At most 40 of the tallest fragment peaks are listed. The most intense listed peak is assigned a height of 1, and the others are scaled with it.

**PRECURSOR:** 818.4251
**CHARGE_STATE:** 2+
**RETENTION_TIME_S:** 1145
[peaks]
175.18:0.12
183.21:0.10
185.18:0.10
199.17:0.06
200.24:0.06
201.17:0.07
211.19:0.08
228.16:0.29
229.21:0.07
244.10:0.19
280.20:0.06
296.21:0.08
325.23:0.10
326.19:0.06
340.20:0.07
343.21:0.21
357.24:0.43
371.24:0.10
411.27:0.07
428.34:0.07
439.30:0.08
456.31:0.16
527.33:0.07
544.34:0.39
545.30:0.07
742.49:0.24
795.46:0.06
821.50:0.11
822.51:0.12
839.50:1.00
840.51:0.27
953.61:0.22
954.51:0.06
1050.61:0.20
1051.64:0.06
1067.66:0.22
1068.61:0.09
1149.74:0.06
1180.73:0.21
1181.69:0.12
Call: INEVLNNPPTPGSQR [very high]
PTMs: none | Calculated monoisotopic mass: 1634.8376 Da | Precursor error: -1.2 ppm | Intensity explained: 78% | Bond coverage: 9 of 14 | From protein: Proteasomal ubiquitin receptor ADRM1 homolog (413299, A0A7M7TFG4) | Measured neutral mass: 1634.836 Da | Order taken from the database: I1-N2, P9-T10, P11-Q14
What each peak is:
mz,ion
839.50,y8
357.24,b3
544.34,y5
228.16,b2
840.51,y8 isotope
742.49,y7
1067.66,y10
953.61,y9
1180.73,y11
1050.61,y10-NH3
456.31,b4
175.18,y1
822.51,y8-NH3
1181.69,y11 isotope
821.50,y8-H2O
1068.61,y10 isotope
439.30,b4-NH3
211.19,b2-NH3
411.27,y8-H2O++
527.33,y5-NH3
545.30,y5 isotope
340.20,b3-NH3
428.34,a4
954.51,y9 isotope
1051.64,y10-NH3 isotope

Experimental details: The sample comes from Apis mellifera. Recorded for this sample: material: hemocytes; extract: cell-surface tryptic shaving peptides. Proteins were cut into peptides with trypsin. Instrument used: Orbitrap Exploris 240. Fragmentation used: HCD. Expect fragment mass errors of up to 0.5 m/z.